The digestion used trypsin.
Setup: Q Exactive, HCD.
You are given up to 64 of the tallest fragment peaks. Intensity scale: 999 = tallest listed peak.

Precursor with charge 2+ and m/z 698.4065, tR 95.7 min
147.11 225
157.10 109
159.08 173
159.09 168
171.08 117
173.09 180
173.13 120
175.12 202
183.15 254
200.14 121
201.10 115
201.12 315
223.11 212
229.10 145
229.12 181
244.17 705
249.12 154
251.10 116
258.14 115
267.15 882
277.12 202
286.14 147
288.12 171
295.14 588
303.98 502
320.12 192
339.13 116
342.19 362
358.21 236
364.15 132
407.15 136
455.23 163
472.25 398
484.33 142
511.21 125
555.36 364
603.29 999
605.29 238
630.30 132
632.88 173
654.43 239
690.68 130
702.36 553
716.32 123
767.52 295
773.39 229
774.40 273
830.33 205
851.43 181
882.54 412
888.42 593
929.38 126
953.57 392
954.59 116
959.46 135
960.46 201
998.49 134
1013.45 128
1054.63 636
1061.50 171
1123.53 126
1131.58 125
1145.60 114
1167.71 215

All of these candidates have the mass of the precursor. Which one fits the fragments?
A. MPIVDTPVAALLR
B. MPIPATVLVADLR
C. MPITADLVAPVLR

It is C, MPITADLVAPVLR. Matching the b and y ions to the spectrum gives 6 for A, 6 for B and 12 for C.

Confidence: 0.99
Ion assignments:
ion	m/z
y1	175.12
y4	484.33
y5	555.36
y6	654.43
y7	767.52
y8	882.54
y9	953.57
y10	1054.63
y11	1167.71
y12^2	632.88
b2	229.10
b3	342.19
a2	201.10
int TAD	288.12